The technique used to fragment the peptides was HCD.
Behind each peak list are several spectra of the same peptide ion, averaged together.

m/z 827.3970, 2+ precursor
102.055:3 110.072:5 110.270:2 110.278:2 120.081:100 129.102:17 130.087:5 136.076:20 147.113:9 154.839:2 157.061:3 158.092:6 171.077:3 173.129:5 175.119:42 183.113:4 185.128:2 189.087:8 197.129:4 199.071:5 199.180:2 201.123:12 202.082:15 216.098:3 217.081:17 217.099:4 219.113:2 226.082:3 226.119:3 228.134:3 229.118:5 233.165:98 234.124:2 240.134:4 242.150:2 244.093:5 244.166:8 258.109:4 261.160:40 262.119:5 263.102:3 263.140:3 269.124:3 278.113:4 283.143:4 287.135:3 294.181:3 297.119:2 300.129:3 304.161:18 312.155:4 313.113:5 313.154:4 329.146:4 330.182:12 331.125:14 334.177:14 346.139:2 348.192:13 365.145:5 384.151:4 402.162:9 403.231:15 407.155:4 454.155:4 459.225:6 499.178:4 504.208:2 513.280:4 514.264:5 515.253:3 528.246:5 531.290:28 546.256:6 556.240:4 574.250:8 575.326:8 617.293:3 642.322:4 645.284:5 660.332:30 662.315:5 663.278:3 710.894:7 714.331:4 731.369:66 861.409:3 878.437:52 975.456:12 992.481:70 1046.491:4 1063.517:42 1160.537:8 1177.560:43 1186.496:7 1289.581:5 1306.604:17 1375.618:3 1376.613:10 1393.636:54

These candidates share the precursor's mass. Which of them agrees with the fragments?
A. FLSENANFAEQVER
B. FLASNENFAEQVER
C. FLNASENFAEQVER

The answer is A, FLSENANFAEQVER. b and y ions with a match: 15 for A, 11 for B and 11 for C.

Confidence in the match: near certain, 99%
Fragment assignments:
120.08  immonium F
233.17  a2
992.48  y8
731.37  y6
1393.64  y12
878.44  y7
1177.56  y10
175.12  y1
1063.52  y9
261.16  b2
660.33  y5
531.29  y4
304.16  y2
217.08  internal SE
1306.60  y11
403.23  y3
331.13  internal SEN
348.19  b3
330.18  b3-H2O
201.12  internal LS
975.46  y8-NH3
1376.61  y12-NH3
402.16  internal SENA
574.25  b5-NH3
1160.54  y10-NH3
189.09  internal SE-CO
158.09  y1-NH3
459.23  b4-H2O
645.28  b6-NH3
229.12  internal VE
173.13  internal LS-CO
262.12  internal NF
1289.58  y11-NH3
662.32  b6
244.09  internal EN
199.07  internal SE-H2O
514.26  y4-NH3
313.11  internal SEN-H2O
642.32  y5-H2O
1046.49  y9-NH3
258.11  internal EQ
329.15  internal AEQ
183.11  internal LS-H2O
513.28  y4-H2O
287.14  y2-NH3
226.08  internal EN-H2O
1375.62  y12-H2O
102.06  immonium E
228.13  internal QV
861.41  y7-NH3
300.13  internal NAN
216.10  internal EN-CO
219.11  internal FA
234.12  internal NF-CO